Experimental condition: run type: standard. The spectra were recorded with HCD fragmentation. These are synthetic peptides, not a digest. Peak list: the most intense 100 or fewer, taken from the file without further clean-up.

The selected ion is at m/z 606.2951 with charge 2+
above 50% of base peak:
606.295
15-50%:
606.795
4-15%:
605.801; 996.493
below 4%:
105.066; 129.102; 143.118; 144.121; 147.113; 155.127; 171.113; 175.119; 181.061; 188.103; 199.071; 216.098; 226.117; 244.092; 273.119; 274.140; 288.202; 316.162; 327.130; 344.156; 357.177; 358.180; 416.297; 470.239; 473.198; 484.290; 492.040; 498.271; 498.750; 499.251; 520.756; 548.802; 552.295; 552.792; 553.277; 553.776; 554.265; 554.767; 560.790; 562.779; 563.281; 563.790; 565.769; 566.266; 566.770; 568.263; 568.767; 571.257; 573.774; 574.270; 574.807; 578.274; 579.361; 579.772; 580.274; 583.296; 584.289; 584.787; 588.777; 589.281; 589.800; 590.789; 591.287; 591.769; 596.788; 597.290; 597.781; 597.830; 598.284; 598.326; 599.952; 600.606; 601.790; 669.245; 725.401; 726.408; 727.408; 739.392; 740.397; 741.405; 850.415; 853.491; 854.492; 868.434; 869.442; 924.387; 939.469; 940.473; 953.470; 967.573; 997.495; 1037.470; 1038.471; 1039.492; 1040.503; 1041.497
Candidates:
#1 SQGAEC(cam)YKLR (near certain, 99%)
Mods: carbamidomethylation on C6
Molecular formula: C50H82N16O17S
Theoretical neutral mass: 1210.5765 Da
Mass error: -0.7 ppm
Backbone bonds with an ion: 9 of 9
Order not shown by the fragments: none
What each peak is:
175.119  y1
188.103  a2
199.071  b2-NH3
216.098  b2
273.119  b3
288.202  y2
316.162  a4
327.130  b4-NH3
344.156  b4
416.297  y3
470.239  y7^2+
473.198  b5
498.750  y8^2+
499.251  y8^2+ isotope
553.776  y9-H2O^2+
554.265  y9-NH3^2+
554.767  y9-NH3^2+ isotope
562.779  y9^2+
563.281  y9^2+ isotope
579.361  y4
597.290  parent-H2O^2+
597.781  parent-NH3^2+
598.284  parent-NH3^2+ isotope
606.295  parent^2+
606.795  parent^2+ isotope
739.392  y5
740.397  y5 isotope
741.405  y5 2nd isotope
868.434  y6
869.442  y6 isotope
924.387  b8
939.469  y7
940.473  y7 isotope
996.493  y8
997.495  y8 isotope
1037.470  b9
1038.471  b9 isotope